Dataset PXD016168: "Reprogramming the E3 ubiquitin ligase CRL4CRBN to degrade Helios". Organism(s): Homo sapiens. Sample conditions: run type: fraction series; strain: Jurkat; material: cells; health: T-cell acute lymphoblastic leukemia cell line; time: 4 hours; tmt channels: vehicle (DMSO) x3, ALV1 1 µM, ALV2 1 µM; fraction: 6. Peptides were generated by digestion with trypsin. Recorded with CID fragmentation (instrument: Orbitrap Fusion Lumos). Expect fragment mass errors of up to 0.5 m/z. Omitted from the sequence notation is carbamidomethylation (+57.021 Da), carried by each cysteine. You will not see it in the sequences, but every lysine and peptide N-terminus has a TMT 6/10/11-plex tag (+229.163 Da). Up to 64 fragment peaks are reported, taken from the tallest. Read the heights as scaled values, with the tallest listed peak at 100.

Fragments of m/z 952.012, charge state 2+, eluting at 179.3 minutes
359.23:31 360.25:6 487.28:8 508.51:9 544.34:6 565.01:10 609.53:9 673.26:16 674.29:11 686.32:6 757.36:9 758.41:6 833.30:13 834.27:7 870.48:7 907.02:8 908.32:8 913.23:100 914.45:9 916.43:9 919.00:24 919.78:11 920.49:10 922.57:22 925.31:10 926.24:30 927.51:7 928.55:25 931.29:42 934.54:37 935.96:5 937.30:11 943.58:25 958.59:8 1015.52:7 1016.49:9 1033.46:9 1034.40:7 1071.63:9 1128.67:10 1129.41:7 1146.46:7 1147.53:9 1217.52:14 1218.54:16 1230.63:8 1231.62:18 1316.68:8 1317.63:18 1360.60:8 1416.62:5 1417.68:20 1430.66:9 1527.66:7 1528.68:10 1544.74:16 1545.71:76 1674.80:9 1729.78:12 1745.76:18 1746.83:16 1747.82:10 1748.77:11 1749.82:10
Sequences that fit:
1) EQGECLSLAVLDLAR	confident
Chemical formula: C78[13C]4H140N21[15N]O27S; Cleavages seen: 9 of 14; From protein: Tyrosine-protein kinase JAK3 (JAK3, P52333); Residues: 158-172; Taxon: Homo sapiens; Neutral mass: 1902.009 Da
Fragment matches:
* 359.23 = y3
* 360.25 = y3 13C
* 487.28 = b2
* 544.34 = b3
* 673.26 = b4
* 686.32 = y6
* 757.36 = y7
* 833.30 = b5
* 834.27 = b5 13C
* 870.48 = y8
* 1015.52 = b7-H2O
* 1016.49 = b7-NH3
* 1033.46 = b7
* 1034.40 = b7 13C
* 1129.41 = b8-NH3
* 1146.46 = b8
* 1217.52 = b9
* 1230.63 = y11
* 1316.68 = b10
* 1416.62 = y13
* 1544.74 = y14 or b12